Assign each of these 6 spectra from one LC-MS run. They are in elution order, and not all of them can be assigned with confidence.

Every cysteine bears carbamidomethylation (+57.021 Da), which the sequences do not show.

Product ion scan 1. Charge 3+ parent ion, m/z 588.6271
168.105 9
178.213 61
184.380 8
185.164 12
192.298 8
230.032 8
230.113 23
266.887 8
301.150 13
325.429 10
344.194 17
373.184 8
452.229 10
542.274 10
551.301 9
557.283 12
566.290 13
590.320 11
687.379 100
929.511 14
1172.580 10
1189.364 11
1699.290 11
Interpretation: TQAYQDQK[GG]PGTSGLR
Match confidence: 90%
Elemental formula: C73H118N24O27
Intensity explained: 47%
Backbone bonds with an ion: 6 of 14
Assigned peaks: 687.379 y7, 230.113 b2, 344.194 y7++, 929.511 y8, 301.150 b3, 590.320 y6, 1172.580 y10

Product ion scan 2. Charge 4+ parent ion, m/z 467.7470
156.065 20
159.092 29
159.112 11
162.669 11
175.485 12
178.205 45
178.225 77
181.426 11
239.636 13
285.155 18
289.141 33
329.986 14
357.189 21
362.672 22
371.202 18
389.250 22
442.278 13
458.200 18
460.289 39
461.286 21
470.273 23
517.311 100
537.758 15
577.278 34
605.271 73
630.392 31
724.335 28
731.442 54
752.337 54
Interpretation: DREGFFTNGLTLGAK[GG]K
Match confidence: 99%
Elemental formula: C82H130N24O26
Intensity explained: 54%
Backbone bonds with an ion: 8 of 15
Assigned peaks: 517.311 y4, 605.271 b5, 752.337 b6, 731.442 y6, 460.289 y3, 577.278 a5, 630.392 y5, 389.250 y2, 371.202 GAK[GG] internal, 285.155 NGL internal, 458.200 b4, 442.278 y3-H2O

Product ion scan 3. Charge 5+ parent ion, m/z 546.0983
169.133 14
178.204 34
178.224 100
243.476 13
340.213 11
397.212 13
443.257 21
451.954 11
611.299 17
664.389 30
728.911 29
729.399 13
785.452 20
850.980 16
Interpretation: AGKPVICATQMLESMIKK[GG]PRPTR
Match confidence: 30%
Other possibilities: AGKPVICATQMLESMIK[GG]KPRPTR [30%]
Assigned peaks (first sequence): 664.389 y10++, 728.911 y11++, 443.257 y10+++, 785.452 y12++, 850.980 y13++

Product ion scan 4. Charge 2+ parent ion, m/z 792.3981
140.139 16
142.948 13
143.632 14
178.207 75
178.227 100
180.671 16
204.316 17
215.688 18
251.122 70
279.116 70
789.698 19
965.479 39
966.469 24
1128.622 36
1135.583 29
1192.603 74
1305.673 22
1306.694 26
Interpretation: MFIGGLSWDTSK[GG]K
Match confidence: 80%
Other possibilities: MFIGGLSWDTSKK[GG] [10%]
Assigned peaks (first sequence): 1192.603 y10, 251.122 a2, 279.116 b2, 965.479 y7, 1135.583 y9, 1305.673 y11

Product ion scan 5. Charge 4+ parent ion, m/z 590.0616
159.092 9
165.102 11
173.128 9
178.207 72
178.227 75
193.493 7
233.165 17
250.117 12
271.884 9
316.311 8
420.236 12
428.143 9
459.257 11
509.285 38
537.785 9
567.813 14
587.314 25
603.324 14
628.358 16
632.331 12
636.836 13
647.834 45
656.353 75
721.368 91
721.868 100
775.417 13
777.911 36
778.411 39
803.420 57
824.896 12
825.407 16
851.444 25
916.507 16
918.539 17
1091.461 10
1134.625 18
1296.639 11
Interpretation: RPPSAFFLFCSEYRPK[GG]IK
Match confidence: 70%
Other possibilities: RPPSAFFLFCSEYRPKIK[GG] [20%]
Assigned peaks (first sequence): 721.868 y10++ isotope, 721.368 y10++, 656.353 b6, 803.420 b7, 647.834 y9++, 778.411 y11++ isotope, 509.285 b5, 777.911 y11++, 851.444 y12++, 1134.625 y8, 916.507 b8, 628.358 a6, 567.813 y8++, 420.236 b4-H2O

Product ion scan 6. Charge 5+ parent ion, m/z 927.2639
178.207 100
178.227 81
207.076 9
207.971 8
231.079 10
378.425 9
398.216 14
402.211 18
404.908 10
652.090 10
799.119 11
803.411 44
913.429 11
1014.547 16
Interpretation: IHFPLATYAPVISAEK[GG]AYHEQLTVAEITNACFEPANQM[Oxidation]VK
Match confidence: 60%
Assigned peaks: 803.411 y7, 402.211 y7++, 1014.547 b9, 398.216 b3

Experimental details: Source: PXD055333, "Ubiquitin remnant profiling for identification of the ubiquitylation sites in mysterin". The sample was prepared from Homo sapiens. Conditions of this sample: strain: HEK293T; material: cells; genotype: mysterin RING finger and ATPase mutant (H4014N/K2426A/K2775A) overexpression; extract: K-ε-GG ubiquitin remnant peptide enrichment. Peptides were produced with trypsin as the protease. The spectra come from Orbitrap Fusion Lumos, and fragmentation was by HCD.